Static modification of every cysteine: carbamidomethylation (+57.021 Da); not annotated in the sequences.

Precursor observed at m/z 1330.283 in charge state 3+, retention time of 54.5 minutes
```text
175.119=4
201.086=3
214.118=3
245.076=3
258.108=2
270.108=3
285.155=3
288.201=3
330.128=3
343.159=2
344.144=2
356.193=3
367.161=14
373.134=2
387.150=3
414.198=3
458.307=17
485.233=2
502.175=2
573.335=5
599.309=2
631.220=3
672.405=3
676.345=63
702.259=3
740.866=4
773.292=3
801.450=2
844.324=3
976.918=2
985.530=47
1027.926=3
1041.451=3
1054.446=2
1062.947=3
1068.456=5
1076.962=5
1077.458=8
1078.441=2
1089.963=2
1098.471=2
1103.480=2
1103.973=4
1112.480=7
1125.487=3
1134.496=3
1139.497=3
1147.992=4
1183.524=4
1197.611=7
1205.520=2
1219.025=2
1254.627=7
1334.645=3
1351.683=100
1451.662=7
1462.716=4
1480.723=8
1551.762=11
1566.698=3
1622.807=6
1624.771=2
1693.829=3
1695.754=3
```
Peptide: VDIDEFDENKFVDEQEEAAAAAAEPGPDPSEVDGLLR picked at isotope +1
Reliability: 90%
Modified residues: none | Calculated mass: 3986.8181 Da | Protein match: Actin-related protein 2/3 complex subunit 5-like protein (ARPC5L, Q9BPX5) | Protein positions: 13-49 | Observed mass: 3987.827 Da (M+1 peak)
What each peak is: 175.119 y1 +R; 288.201 y2 +L; 458.307 y4 +GL; 573.335 y5 +D; 672.405 y6 +V; 801.450 y7 +E; 985.530 y9 +PS; 1197.611 y11 +PD; 599.309 y11^2; 1254.627 y12 +G; 1351.683 y13 +P; 676.345 y13^2; 1480.723 y14 +E; 740.866 y14^2; 1551.762 y15 +A; 1622.807 y16 +A; 1693.829 y17 +A; 1205.520 b10; 1451.662 b12 +FV; 1566.698 b13 +D; 1695.754 b14 +E; 976.918 b16^2 +QE; 1041.451 b17^2 +E; 1076.962 b18^2 +A; 1112.480 b19^2 +A; 1147.992 b20^2 +A; 1183.524 b21^2 +A; 1219.025 b22^2 +A; 1334.645 y13-NH3; 1462.716 y14-H2O; 1068.456 b18-NH3^2; 1103.480 b19-H2O^2; 1103.973 b19-NH3^2; 1139.497 b20-NH3^2; 201.086 internal EA; 214.118 internal AAA; 245.076 internal DE; 258.108 internal EQ; 270.108 internal GPD; 285.155 internal AAAA; 330.128 internal EEA; 343.159 internal EAAA; 344.144 internal DID; 367.161 internal PGPD; 373.134 internal DEQ; 387.150 internal EQE; 502.175 internal DEQE; 1077.458 b18^2 13C

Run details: Sample species: Homo sapiens. Proteolytic enzyme: trypsin. MS/MS fragmentation: HCD.